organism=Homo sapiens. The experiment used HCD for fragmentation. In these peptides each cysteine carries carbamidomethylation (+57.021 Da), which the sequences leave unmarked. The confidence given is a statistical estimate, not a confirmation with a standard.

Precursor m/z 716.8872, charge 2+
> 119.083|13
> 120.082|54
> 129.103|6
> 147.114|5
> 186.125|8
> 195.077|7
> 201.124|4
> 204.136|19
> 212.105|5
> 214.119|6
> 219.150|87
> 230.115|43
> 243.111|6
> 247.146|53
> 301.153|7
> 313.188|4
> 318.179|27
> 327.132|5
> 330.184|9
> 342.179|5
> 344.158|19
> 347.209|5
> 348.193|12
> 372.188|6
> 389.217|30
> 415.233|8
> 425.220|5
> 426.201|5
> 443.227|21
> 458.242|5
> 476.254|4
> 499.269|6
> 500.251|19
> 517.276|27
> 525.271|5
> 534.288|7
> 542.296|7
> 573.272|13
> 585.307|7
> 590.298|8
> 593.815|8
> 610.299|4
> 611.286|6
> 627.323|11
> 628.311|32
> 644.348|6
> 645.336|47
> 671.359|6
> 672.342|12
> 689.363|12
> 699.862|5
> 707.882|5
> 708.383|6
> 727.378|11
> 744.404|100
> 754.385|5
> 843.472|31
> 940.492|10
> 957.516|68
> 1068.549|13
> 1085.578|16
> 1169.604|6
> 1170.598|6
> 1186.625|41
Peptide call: FVTQNVVQQANGK - confident
Modified residues: none | Molecular formula: C62H101N19O20 | Intensity explained: 89% | Source protein: Cell division cycle protein 20 homolog B (CDC20B, Q86Y33) | Organism: Homo sapiens | Stretches of unproven order: F1-V2
What each peak is:
ion	m/z
y7	744.404
a2	219.150
y9	957.516
imm F	120.082
b2	247.146
y6	645.336
int. TQ	230.115
y11	1186.625
y6-NH3	628.311
y8	843.472
y4	389.217
y3	318.179
y5	517.276
int. VTQN	443.227
int. TQN	344.158
y2	204.136
y5-NH3	500.251
y10	1085.578
y10-NH3	1068.549
b5-NH3	573.272
b6-NH3	672.342
b3	348.193
b6	689.363
y7-NH3	727.378
y9-NH3	940.492
b3-H2O	330.184
y2-H2O	186.125
y11 2+	593.815
b5	590.298
y3-NH3	301.153
y11-NH3 2+	585.307
y11-NH3 13C	1170.598
y1-H2O	129.103
parent-H2O 2+ 13C	708.383
b6-H2O	671.359
y11-NH3	1169.604
int. NV	214.119
int. QN	243.111
y4-NH3	372.188
int. QNV	342.179
int. TQ-H2O	212.105
y1	147.114
b4-H2O	458.242
parent-H2O 2+	707.882
int. VT	201.124
b4	476.254
int. NVV	313.188